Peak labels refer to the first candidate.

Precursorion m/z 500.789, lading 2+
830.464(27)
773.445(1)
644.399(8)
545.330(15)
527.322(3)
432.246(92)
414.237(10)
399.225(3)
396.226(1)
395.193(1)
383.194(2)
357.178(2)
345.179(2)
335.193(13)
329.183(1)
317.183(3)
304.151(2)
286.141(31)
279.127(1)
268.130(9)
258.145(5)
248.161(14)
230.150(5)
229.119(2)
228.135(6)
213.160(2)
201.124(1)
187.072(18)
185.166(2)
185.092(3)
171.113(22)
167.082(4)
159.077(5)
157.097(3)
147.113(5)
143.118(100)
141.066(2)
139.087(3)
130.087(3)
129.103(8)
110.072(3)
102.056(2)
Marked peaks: 147.11 is y1 | 248.16 is y2 | 335.19 is y3 | 432.25 is y4 | 545.33 is y5 | 644.40 is y6 | 773.45 is y7 | 830.46 is y8 | 171.11 is b2 | 228.14 is b3 | 357.18 is b4 | 129.10 is y1-H2O | 130.09 is y1-NH3 | 230.15 is y2-H2O | 317.18 is y3-H2O | 414.24 is y4-H2O | 527.32 is y5-H2O | 143.12 is a2 | 329.18 is a4 | 157.10 is internal VG | 159.08 is internal GE-CO | 167.08 is internal PS-H2O | 185.09 is internal PS | 185.17 is internal VL-CO | 187.07 is internal GE | 201.12 is internal EV-CO | 213.16 is internal VL | 229.12 is internal EV | 268.13 is internal VGE-H2O | 286.14 is internal VGE | 399.23 is internal GEVL | 102.06 is E immonium
Sequences that fit:
  AVGEVLPSTK | 0.99
Modifications: none; Molecular formula: C44H77N11O15; Calculated mass: 999.5601 Da; Intensity explained: 95%; Backbone bonds with an ion: 8 of 9; Observed mass: 999.563 Da; Order taken from the database: A1-V2

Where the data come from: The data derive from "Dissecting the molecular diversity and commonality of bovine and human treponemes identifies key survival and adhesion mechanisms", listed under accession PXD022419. Sample conditions: material: cell pellet. Protein digestion was performed with trypsin. Mass spectrometer: Q Exactive.